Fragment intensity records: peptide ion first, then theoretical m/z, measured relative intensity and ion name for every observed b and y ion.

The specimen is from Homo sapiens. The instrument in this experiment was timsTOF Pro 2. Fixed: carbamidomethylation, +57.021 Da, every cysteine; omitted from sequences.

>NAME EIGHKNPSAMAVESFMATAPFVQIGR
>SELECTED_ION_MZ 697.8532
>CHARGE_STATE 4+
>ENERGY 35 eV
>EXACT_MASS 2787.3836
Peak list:
[345.224, 27%] (y3)
[408.740, 46%] (y7++)
[467.741, 52%] (b9++)
[473.283, 74%] (y4)
[533.261, 59%] (b10++)
[568.779, 45%] (b11++)
[572.352, 47%] (y5)
[618.314, 26%] (b12++)
[682.835, 46%] (b13++)
[719.420, 35%] (y6)
[726.351, 43%] (b14++)
[777.393, 49%] (y14++)
[799.885, 30%] (b15++)
[816.473, 100%] (y7)
[887.510, 39%] (y8)
[934.474, 21%] (b9)
[988.557, 57%] (y9)
[1059.595, 49%] (y10)
[1136.552, 31%] (b11)
[1190.635, 22%] (y11)
[1235.620, 9%] (b12)
[1364.663, 31%] (b13)
$$$$

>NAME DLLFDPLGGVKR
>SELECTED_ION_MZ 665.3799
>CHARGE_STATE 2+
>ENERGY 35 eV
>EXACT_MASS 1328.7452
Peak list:
[229.118, 14%] (b2)
[303.214, 16%] (y2)
[342.202, 35%] (b3)
[459.304, 20%] (y4)
[489.271, 12%] (b4)
[516.325, 40%] (y5)
[629.409, 60%] (y6)
[701.350, 18%] (b6)
[726.462, 100%] (y7)
[814.435, 6%] (b7)
[841.489, 64%] (y8)
[871.456, 7%] (b8)
[988.557, 39%] (y9)
[1101.641, 26%] (y10)
$$$$

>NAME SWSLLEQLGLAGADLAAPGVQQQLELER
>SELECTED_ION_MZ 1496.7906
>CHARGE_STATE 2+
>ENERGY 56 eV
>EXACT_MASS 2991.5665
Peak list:
[417.246, 52%] (y3)
[546.288, 100%] (y4)
[659.372, 59%] (y5)
[957.504, 80%] (b8)
[1014.525, 41%] (b9)
[1198.647, 68%] (b11)
[1199.638, 64%] (y10)
[1296.691, 41%] (y11)
[1367.728, 85%] (y12)
[1438.765, 17%] (y13)
[1696.891, 68%] (b17)
$$$$

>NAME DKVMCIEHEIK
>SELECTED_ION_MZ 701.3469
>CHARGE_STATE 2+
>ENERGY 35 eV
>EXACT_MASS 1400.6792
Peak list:
[343.198, 67%] (b3)
[389.239, 25%] (y3)
[474.238, 52%] (b4)
[526.298, 27%] (y4)
[634.269, 28%] (b5)
[655.341, 36%] (y5)
[768.425, 49%] (y6)
[928.456, 51%] (y7)
[1013.454, 11%] (b8)
[1059.496, 65%] (y8)
[1142.497, 56%] (b9)
[1158.565, 100%] (y9)
[1255.581, 25%] (b10)
$$$$

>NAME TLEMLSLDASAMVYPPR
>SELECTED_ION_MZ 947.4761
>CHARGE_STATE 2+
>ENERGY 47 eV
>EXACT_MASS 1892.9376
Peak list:
[272.172, 43%] (y2)
[344.182, 93%] (b3)
[369.224, 91%] (y3)
[475.222, 91%] (b4)
[532.288, 78%] (y4)
[588.306, 40%] (b5)
[631.356, 66%] (y5)
[675.338, 63%] (b6)
[762.397, 33%] (y6)
[833.434, 43%] (y7)
[920.466, 85%] (y8)
[991.503, 100%] (y9)
[1106.530, 37%] (y10)
[1219.614, 58%] (y11)
[1306.646, 87%] (y12)
[1419.730, 18%] (y13)
[1550.771, 43%] (y14)
[1679.813, 18%] (y15)
$$$$

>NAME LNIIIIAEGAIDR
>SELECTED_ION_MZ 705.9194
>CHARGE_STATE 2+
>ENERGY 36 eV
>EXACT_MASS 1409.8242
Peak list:
[228.134, 23%] (b2)
[290.146, 16%] (y2)
[341.218, 97%] (b3)
[403.230, 25%] (y3)
[454.302, 50%] (b4)
[474.267, 8%] (y4)
[531.289, 72%] (y5)
[567.386, 23%] (b5)
[660.331, 42%] (y6)
[680.471, 6%] (b6)
[731.368, 32%] (y7)
[751.508, 8%] (b7)
[844.452, 100%] (y8)
[957.536, 80%] (y9)
[1070.620, 61%] (y10)
[1183.704, 22%] (y11)
[1297.747, 3%] (y12)
$$$$

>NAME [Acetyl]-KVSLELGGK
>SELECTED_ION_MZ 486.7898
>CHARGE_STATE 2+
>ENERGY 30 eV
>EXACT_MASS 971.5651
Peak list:
[261.156, 48%] (y3)
[374.240, 19%] (y4)
[470.297, 100%] (b4)
[503.282, 42%] (y5)
[599.340, 98%] (b5)
[616.366, 21%] (y6)
[712.424, 79%] (b6)
[769.445, 19%] (b7)
[826.467, 44%] (b8)
$$$$